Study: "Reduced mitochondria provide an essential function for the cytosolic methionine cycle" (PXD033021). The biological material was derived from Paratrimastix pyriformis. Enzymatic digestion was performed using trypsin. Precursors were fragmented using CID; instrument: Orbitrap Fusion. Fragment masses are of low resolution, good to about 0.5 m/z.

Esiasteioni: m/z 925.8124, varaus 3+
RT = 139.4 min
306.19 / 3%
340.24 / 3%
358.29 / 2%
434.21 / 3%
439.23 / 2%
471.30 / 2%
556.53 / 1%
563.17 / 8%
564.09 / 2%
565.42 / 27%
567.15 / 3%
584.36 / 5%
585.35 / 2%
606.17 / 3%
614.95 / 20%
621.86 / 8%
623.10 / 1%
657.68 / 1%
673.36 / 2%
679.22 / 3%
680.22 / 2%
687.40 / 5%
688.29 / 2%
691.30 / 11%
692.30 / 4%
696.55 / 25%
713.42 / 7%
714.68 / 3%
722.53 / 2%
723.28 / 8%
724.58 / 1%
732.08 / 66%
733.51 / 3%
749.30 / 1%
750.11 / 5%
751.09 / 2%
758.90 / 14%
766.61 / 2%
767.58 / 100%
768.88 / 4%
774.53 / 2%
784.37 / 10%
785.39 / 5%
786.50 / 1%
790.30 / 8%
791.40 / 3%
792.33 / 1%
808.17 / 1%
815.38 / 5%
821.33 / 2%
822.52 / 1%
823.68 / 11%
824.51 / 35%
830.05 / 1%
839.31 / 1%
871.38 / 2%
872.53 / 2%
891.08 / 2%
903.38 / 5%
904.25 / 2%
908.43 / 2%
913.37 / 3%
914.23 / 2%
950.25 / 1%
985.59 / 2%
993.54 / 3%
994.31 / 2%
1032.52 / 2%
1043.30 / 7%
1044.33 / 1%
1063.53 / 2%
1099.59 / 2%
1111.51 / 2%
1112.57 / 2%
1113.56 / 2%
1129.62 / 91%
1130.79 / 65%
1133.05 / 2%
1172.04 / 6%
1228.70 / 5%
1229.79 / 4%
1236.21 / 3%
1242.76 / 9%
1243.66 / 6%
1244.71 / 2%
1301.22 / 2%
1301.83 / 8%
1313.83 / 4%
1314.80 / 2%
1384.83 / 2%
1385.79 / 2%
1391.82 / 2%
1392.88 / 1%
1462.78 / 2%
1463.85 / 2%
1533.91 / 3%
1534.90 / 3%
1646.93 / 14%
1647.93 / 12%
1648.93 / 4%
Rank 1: [TMT6plex]-QLLEASNNEYAALPEIVQEQMR
Reliability: 99%
Formula: C117[13C]4H196N31[15N]O40S; Precursor error: +1.5 ppm; Share of listed intensity explained: 78%; Backbone bonds with an ion: 18 of 21; Neutral mass: 2774.415 Da; Residues whose order the peaks leave open: Q1-L2, M21-R22
Ions assigned: 306.19 (y2), 434.21 (y3), 471.30 (b2), 563.17 (y4), 564.09 (y4 iso1), 565.42 (y9^2+), 584.36 (b3), 585.35 (b3 iso1), 614.95 (b9^2+), 621.86 (y10^2+), 691.30 (y5), 692.30 (y5 iso1), 696.55 (b10^2+ or b4-NH3), 713.42 (b4), 723.28 (b11-H2O^2+ or b11-NH3^2+), 732.08 (b11^2+), 767.58 (b12^2+), 784.37 (b5), 785.39 (b5 iso1), 790.30 (y6), 791.40 (y6 iso1), 823.68 (b13^2+), 871.38 (b6), 872.53 (b14^2+), 903.38 (y7), 904.25 (y7 iso1), 993.54 (b16^2+), 1032.52 (y8), 1043.30 (b17^2+), 1099.59 (b8), 1112.57 (y9-NH3), 1113.56 (y9-NH3 iso1), 1129.62 (y9), 1130.79 (y9 iso1), 1228.70 (b9), 1229.79 (b9 iso1), 1242.76 (y10), 1243.66 (y10 iso1), 1313.83 (y11), 1314.80 (y11 iso1), 1384.83 (y12), 1385.79 (y12 iso1), 1462.78 (b11), 1463.85 (b11 iso1), 1533.91 (b12), 1534.90 (b12 iso1), 1646.93 (b13), 1647.93 (b13 iso1)